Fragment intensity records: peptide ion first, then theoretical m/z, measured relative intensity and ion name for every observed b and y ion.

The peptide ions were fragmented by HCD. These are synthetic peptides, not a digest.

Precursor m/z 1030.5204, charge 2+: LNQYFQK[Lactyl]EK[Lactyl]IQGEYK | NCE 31
  356.19 (100) <b3>
  496.24 (70) <y4>
  624.30 (60) <y5>
  310.18 (56) <y2>
  1266.66 (52) <y9>
  1066.54 (50) <y8>
  937.50 (43) <y7>
  228.13 (39) <b2>
  1541.78 (38) <y11>
  1394.72 (36) <y10>
  737.38 (34) <y6>
  519.26 (28) <b4>
  1704.85 (26) <y12>
  147.11 (21) <y1>
  666.32 (19) <b5>
  994.50 (10) <b7>
  771.40 (6) <y11++>
  794.38 (5) <b6>
  1123.54 (5) <b8>
  1436.74 (5) <b10>
  852.93 (3) <y12++>
  957.47 (2) <b14++>
  1323.66 (2) <b9>
  469.25 (1) <y7++>
  697.86 (1) <y10++>
  916.96 (1) <y13++>
  662.33 (1) <b9++>
  1946.95 (1) <y14>
  633.83 (1) <y9++>

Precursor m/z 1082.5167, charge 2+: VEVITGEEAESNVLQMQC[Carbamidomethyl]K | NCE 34
  229.12 (100) <b2>
  328.19 (52) <b3>
  566.24 (32) <y4>
  807.39 (25) <y6>
  307.14 (25) <y2>
  694.30 (20) <y5>
  1107.53 (18) <y9>
  1307.61 (13) <y11>
  435.20 (11) <y3>
  1723.76 (10) <y15>
  1622.71 (10) <y14>
  1436.65 (9) <y12>
  1236.57 (9) <y10>
  906.45 (8) <y7>
  1020.50 (7) <y8>
  441.27 (5) <b4>
  147.11 (5) <y1>
  1565.69 (4) <y13>
  542.32 (3) <b5>
  857.43 (2) <b8>

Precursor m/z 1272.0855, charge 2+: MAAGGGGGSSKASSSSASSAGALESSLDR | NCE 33
  1611.75 (100) <y17>
  1192.58 (85) <y12>
  947.48 (73) <y9>
  819.42 (61) <y7>
  1105.55 (53) <y11>
  1350.65 (50) <y14>
  1018.52 (49) <y10>
  706.34 (48) <y6>
  577.29 (47) <y5>
  1263.62 (45) <y13>
  175.12 (43) <y1>
  1682.78 (42) <y18>
  1437.68 (35) <y15>
  1524.71 (32) <y16>
  490.26 (20) <y4>

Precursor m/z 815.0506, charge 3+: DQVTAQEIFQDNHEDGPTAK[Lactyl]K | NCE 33
  244.09 (100) <b2>
  673.39 (23) <y6>
  347.23 (18) <y2>
  343.16 (15) <b3>
  1558.71 (13) <y13>
  779.86 (12) <y13++>
  1283.59 (12) <y11>
  1051.00 (12) <y18++>
  1000.47 (9) <y17++>
  418.27 (8) <y3>
  900.92 (8) <y15++>
  836.40 (7) <y14++>
  917.46 (7) <y8>
  147.11 (7) <y1>
  444.21 (6) <b4>
  1054.52 (6) <y9>
  1168.56 (5) <y10>
  788.41 (5) <y7>
  1100.53 (5) <y19++>
  1411.64 (5) <y12>
  616.37 (4) <y5>
  964.95 (3) <y16++>
  1671.80 (3) <y14>
  706.33 (3) <y12++>
  772.35 (2) <b7>
  1800.84 (2) <y15>
  519.31 (2) <y4>
  515.25 (1) <b5>
  584.78 (1) <y10++>

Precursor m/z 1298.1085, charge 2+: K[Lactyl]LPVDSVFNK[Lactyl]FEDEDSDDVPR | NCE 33
  1323.53 (100) <y11>
  371.24 (95) <y3>
  175.12 (83) <y1>
  272.17 (75) <y2>
  1637.69 (67) <y13>
  1047.42 (61) <y9>
  1784.76 (60) <y14>
  314.21 (59) <b2>
  688.33 (55) <y6>
  1176.47 (52) <y10>
  1523.65 (48) <y12>
  932.40 (41) <y8>
  486.27 (40) <y4>
  601.29 (29) <y5>
  1970.86 (26) <y16>
  1883.83 (24) <y15>
  411.26 (22) <b3>
  803.35 (21) <y7>

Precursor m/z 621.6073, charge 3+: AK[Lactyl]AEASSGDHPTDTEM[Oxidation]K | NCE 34
  272.16 (100) <b2>
  796.33 (47) <y15++>
  837.37 (38) <y7>
  294.15 (32) <y2>
  343.20 (31) <b3>
  696.29 (28) <y13++>
  660.77 (23) <y12++>
  524.24 (19) <y4>
  760.81 (15) <y14++>
  774.36 (14) <b8>
  147.11 (11) <y1>
  617.26 (8) <y11++>
  974.42 (8) <y8>
  1320.54 (7) <y12>
  1233.51 (7) <y11>
  740.31 (7) <y6>
  472.24 (5) <b4>
  1146.47 (4) <y10>
  639.27 (4) <y5>
  423.19 (4) <y3>
  720.82 (4) <b14++>
  487.72 (4) <y8++>
  545.23 (3) <y9++>

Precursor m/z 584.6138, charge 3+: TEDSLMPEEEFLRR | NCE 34
  761.37 (100) <y12++>
  538.28 (64) <y8++>
  703.86 (63) <y11++>
  175.12 (57) <y1>
  603.80 (39) <y9++>
  231.10 (24) <b2>
  660.34 (21) <y10++>
  1075.55 (19) <y8>
  825.89 (9) <y13++>
  425.23 (8) <y6++>

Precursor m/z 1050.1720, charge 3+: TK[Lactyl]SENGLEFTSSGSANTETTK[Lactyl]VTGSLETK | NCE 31
  735.39 (100) <y7>
  302.17 (62) <b2>
  1034.57 (60) <y9>
  834.46 (50) <y8>
  248.16 (47) <y2>
  634.34 (43) <y6>
  931.44 (42) <b8>
  1007.45 (34) <b19++>
  1466.76 (33) <y13>
  490.29 (29) <y4>
  1236.67 (28) <y11>
  377.20 (24) <y3>
  590.28 (24) <b10++>
  632.29 (24) <b5>
  1580.80 (22) <y14>
  389.20 (20) <b3>
  689.31 (20) <b6>
  1135.62 (19) <y10>
  577.32 (17) <y5>
  518.25 (16) <b4>
  1179.55 (15) <b10>
  1158.03 (12) <b21++>
  749.34 (11) <b14++>
  147.11 (10) <y1>
  539.76 (9) <b9++>
  568.31 (8) <y10++>
  826.42 (8) <y15++>
  841.88 (6) <b16++>
  517.79 (5) <y9++>
  1365.71 (5) <y12>
  289.16 (5) <y5++>
  802.39 (4) <b7>
  1497.67 (3) <b14>
  1207.56 (3) <b22++>
  1410.64 (3) <b13>
  1057.97 (3) <b20++>
  683.36 (2) <y12++>

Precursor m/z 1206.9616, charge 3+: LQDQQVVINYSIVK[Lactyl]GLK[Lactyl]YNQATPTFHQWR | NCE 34
  971.48 (100) <y7>
  242.15 (43) <b2>
  626.32 (30) <y4>
  1548.73 (30) <y12>
  357.18 (29) <b3>
  1385.67 (28) <y11>
  1143.57 (26) <y9>
  489.26 (26) <y3>
  1072.53 (25) <y8>
  1918.96 (22) <y15>
  361.20 (21) <y2>
  175.12 (21) <y1>
  485.24 (14) <b4>
  1271.63 (13) <y10>
  1748.85 (12) <y13>
  613.29 (12) <b5>
  712.36 (10) <b6>
  773.38 (8) <y5>
  811.43 (7) <b7>
  874.43 (5) <y6>
  1861.93 (5) <y14>
  486.25 (4) <y7++>
  1201.62 (3) <b10>
  1060.04 (3) <y16++>

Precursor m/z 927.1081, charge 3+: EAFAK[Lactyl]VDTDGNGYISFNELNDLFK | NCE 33
  1226.61 (100) <y10>
  992.50 (49) <y8>
  1339.69 (39) <y11>
  636.34 (36) <y5>
  619.31 (35) <b5>
  749.42 (35) <y6>
  1139.57 (32) <y9>
  1277.56 (31) <b12>
  294.18 (30) <y2>
  718.38 (25) <b6>
  201.09 (25) <b2>
  878.46 (21) <y7>
  348.16 (20) <b3>
  419.19 (20) <b4>
  522.29 (18) <y4>
  407.27 (17) <y3>
  147.11 (16) <y1>
  833.40 (7) <b7>
  934.45 (7) <b8>
  639.29 (5) <b12++>
  1049.48 (4) <b9>
  1502.75 (4) <y12>
  1106.50 (3) <b10>
  1559.77 (3) <y13>
  1440.63 (3) <b13>
  1031.47 (2) <y18++>
  1220.54 (2) <b11>
  1243.57 (1) <b22++>
  570.29 (1) <y9++>

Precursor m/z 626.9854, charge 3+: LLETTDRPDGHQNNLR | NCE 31
  175.12 (100) <y1>
  826.89 (89) <y14++>
  883.43 (69) <y15++>
  288.20 (66) <y2>
  762.37 (43) <y13++>
  227.18 (30) <b2>
  603.81 (28) <y10++>
  711.85 (23) <y12++>
  618.30 (19) <b11++>
  838.43 (13) <y7>
  644.35 (8) <y5>
  1050.51 (6) <y9>
  402.25 (4) <y3>
  525.76 (4) <y9++>
  419.72 (3) <y7++>
  1041.52 (3) <b9>
  516.29 (2) <y4>
  661.32 (2) <y11++>
  477.23 (2) <y8++>
  796.38 (1) <b14++>
  1098.54 (1) <b10>
  356.22 (1) <b3>
  953.45 (1) <y8>